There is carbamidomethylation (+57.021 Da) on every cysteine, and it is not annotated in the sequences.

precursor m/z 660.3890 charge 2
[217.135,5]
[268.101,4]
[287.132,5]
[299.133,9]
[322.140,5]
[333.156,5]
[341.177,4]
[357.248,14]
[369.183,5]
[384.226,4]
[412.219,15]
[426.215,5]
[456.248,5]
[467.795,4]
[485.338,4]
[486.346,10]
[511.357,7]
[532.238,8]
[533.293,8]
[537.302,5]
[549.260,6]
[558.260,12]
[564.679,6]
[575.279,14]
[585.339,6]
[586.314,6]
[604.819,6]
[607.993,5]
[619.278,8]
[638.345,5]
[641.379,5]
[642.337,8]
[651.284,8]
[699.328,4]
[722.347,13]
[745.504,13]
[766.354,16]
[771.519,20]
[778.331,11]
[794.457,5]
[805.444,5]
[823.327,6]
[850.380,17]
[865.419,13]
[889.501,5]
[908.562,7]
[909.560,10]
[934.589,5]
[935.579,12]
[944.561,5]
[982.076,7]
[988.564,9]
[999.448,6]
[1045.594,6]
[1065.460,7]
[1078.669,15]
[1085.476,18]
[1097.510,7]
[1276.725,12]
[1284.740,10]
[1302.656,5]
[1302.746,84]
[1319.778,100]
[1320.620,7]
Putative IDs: {"(+26.02)-QSGLYFIKPLK": 0.90}
Theoretical neutral mass: 1318.7649 Da | Source protein: Fibrinogen gamma chain (FGG, P02679) | Protein's organism: Homo sapiens | Precursor neutral mass: 1318.763 Da | Order not fixed by the main ion series: Q1-S2, P9-K11
Ions assigned: 1078.669 [y9]; 412.219 [b4]; 357.248 [y3]; 575.279 [b5]; 722.347 [b6]; 745.504 [y6]; 558.260 [b5-NH3]; 299.133 [b3]; 908.562 [y7]; 485.338 [y4]

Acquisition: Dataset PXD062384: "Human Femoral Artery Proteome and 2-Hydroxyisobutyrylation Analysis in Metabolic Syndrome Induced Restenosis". Sampled organism(s): Homo sapiens. Proteins were subjected to digestion with trypsin. What were the spectra measured on? timsTOF Pro. The software merged each recognised isotope cluster into one peak at charge 1.